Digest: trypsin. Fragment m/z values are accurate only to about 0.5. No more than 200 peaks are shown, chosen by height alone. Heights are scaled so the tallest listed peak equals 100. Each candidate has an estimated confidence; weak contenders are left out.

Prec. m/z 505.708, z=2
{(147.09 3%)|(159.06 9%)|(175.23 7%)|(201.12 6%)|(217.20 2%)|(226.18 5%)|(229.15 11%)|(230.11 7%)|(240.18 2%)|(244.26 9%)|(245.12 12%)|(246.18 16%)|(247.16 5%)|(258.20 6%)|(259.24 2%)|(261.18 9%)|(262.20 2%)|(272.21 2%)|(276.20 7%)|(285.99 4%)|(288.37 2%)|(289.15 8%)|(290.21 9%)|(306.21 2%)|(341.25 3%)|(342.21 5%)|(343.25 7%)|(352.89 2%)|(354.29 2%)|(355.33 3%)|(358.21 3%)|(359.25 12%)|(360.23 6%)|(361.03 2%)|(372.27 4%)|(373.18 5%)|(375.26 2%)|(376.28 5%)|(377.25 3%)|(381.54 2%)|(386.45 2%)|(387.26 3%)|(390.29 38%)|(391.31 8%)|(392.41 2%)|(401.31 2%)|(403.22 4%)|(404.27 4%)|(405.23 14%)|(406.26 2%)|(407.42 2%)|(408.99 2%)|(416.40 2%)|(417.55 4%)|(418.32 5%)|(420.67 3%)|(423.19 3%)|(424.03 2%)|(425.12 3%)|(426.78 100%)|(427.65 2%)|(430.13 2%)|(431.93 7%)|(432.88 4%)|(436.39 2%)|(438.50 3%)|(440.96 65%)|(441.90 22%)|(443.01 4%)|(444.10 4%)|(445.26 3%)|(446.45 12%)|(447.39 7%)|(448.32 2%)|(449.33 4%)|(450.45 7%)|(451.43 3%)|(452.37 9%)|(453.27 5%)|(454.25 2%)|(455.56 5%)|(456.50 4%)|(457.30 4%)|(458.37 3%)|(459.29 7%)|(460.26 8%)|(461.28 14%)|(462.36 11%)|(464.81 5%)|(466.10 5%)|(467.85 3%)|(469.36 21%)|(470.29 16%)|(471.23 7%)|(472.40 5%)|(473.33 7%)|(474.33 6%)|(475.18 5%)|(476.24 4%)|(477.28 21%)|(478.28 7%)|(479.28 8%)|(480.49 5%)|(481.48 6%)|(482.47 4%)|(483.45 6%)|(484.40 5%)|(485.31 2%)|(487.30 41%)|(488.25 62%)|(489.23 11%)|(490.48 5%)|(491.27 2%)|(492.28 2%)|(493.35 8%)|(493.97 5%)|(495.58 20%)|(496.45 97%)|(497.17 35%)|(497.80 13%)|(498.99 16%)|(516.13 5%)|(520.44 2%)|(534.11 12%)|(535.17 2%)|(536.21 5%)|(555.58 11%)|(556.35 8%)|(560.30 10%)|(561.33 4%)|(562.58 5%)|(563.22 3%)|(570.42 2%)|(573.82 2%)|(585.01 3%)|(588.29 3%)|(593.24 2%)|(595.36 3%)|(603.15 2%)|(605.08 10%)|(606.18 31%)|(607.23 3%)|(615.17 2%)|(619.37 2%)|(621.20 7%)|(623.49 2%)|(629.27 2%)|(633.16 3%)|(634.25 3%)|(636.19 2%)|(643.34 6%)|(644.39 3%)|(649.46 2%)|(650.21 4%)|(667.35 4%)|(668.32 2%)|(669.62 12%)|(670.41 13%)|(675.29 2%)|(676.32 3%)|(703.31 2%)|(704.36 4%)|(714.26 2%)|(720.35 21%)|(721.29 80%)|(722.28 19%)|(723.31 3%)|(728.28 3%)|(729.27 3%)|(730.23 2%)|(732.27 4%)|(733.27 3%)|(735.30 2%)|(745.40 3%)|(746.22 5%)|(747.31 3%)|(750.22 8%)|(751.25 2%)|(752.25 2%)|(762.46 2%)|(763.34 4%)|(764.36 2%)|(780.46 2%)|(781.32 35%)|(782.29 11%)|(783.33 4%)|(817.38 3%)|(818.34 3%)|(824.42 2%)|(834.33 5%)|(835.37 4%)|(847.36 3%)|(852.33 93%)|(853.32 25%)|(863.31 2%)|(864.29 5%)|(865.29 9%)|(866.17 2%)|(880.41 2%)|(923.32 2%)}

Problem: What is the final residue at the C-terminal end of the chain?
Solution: Lysine, symbol K.

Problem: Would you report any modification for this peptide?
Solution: None.

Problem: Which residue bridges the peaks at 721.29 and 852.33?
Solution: It works out to 131.04, which fits methionine (M) (residue mass 131.04).

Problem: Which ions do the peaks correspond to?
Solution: y_1 +K 147.09 | y_2 +N 261.18 | y_3 +E 390.29 | y_4 +S 477.28 | y_5 +E 606.18 | y_6 +D 721.29 | y_7 +M 852.33 | y_7++ 426.78 | b_2 +SA 159.06 | b_3 +M 290.21 | b_4 +D 405.23 | b_5 +E 534.11 | b_6 +S 621.20 | b_7 +E 750.22 | b_8 +N 864.29 | y_5-H2O 588.29 | y_6-H2O 703.31 | y_7-H2O 834.33 | b_7-H2O 732.27 | p-H2O++ 496.45 | y_3 isotope 391.31 | b_4 isotope 406.26 | y_4 isotope 478.28 | b_5 isotope 535.17 | y_5 isotope 607.23 | y_6 isotope 722.28 | b_7 isotope 751.25 | y_7 isotope 853.32

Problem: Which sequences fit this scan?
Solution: SAMDESENK
Confidence: very high
Also possible: none

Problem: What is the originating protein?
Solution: peptidylprolyl isomerase (CGI_10013873, K1PHA7), residues 22 to 30.

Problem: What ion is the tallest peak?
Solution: At m/z 426.78 the ion is y_7++, which denotes the last 7 residues (MDESENK), charge 2+.

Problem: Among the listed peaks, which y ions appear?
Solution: y1, y2, y3, y4, y5, y6 and y7.

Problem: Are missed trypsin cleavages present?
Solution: No site was missed.